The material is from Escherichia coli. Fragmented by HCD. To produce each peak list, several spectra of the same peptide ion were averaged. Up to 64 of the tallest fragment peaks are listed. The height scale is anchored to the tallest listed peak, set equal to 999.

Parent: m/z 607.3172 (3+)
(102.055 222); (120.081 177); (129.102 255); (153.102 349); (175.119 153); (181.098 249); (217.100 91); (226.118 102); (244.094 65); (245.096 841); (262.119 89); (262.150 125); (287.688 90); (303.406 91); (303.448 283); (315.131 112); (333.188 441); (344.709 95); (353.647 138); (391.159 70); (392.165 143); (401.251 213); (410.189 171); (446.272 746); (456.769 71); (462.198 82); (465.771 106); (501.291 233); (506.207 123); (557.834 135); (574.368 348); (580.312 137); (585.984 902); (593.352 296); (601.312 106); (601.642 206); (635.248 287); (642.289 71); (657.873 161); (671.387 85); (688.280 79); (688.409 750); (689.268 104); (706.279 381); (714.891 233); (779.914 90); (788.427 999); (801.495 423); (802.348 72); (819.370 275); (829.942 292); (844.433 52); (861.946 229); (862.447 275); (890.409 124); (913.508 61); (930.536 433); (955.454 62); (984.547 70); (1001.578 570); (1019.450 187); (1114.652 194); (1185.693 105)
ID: PM(+15.99)FNEALAELNKIASR (0.99)
Elemental formula: C79H130N22O25S | Calculated monoisotopic mass: 1818.9298 Da | Bond coverage: 15 of 15 | Taxon: Escherichia coli
Matched peaks:
  175.119 y1
  262.150 y2
  333.188 y3
  446.272 y4
  574.368 y5
  287.688 y5++
  688.409 y6
  344.709 y6++
  801.495 y7
  401.251 y7++
  930.536 y8
  465.771 y8++
  1001.578 y9
  501.291 y9++
  1114.652 y10
  557.834 y10++
  1185.693 y11
  593.352 y11++
  657.873 y12++
  714.891 y13++
  788.427 y14++
  861.946 y15++
  245.096 b2
  392.165 b3
  506.207 b4
  635.248 b5
  819.370 b7
  890.409 b8
  1019.450 b9
  671.387 y6-NH3
  913.508 y8-NH3
  456.769 y8-H2O++
  984.547 y9-NH3
  829.942 y15-CH4SO++
  181.098 b2-CH4SO
  642.289 b6-CH4SO
  688.280 b6-H2O
  802.348 b7-NH3
  955.454 b9-CH4SO
  217.100 a2
  585.984 p-CH4SO+++
  601.312 p-H2O+++
  601.642 p-NH3+++
  244.094 internal NE
  262.119 internal FN
  315.131 internal NEA
  391.159 internal FNE
  462.198 internal FNEA
  102.055 Imm-E
  120.081 Imm-F
  862.447 y15++ iso1